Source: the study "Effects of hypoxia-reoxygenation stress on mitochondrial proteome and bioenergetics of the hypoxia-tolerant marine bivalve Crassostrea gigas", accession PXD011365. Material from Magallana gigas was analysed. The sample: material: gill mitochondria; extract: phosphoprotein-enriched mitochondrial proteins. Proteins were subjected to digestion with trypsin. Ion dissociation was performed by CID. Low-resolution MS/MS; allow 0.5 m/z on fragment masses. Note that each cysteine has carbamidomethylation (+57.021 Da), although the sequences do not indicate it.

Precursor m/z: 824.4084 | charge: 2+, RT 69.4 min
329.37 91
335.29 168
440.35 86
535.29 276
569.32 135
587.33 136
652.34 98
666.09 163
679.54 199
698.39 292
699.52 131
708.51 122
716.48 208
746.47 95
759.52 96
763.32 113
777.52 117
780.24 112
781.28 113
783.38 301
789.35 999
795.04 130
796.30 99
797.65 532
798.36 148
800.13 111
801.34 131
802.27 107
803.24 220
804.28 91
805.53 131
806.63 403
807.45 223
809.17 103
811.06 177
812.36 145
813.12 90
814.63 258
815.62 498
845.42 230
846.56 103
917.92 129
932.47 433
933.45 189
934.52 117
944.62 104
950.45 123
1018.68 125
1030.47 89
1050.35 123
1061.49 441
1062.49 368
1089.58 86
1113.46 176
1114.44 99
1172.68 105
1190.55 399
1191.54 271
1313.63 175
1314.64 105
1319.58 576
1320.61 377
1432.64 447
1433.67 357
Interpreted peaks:
y3 +STK	335.29
y5 +SI	535.29
y6 +Y	698.39
y7 +F	845.42
y8 +S	932.47
y9 +E	1061.49
y10 +E	1190.55
y11 +E	1319.58
y12 +I	1432.64
b5	587.33
b7 +ES	803.24
b8 +F	950.45
b9 +Y	1113.46
b11 +SI	1313.63
b5-H2O	569.32
precursor-H2O²⁺	815.62
y6+i	699.52
b7+i	804.28
y7+i	846.56
y9+i	1062.49
b9+i	1114.44
y10+i	1191.54
b11+i	1314.64
y11+i	1320.61
y12+i	1433.67
Peptide call: SKIEEESFYSISTK
Match probability: 99%
PTMs: none; Theoretical neutral mass: 1646.8039 Da; Matched intensity: 49%; Cleavages seen: 9 of 13; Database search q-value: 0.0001; Order not shown by the fragments: S1-K2, S10-I11, S12-K14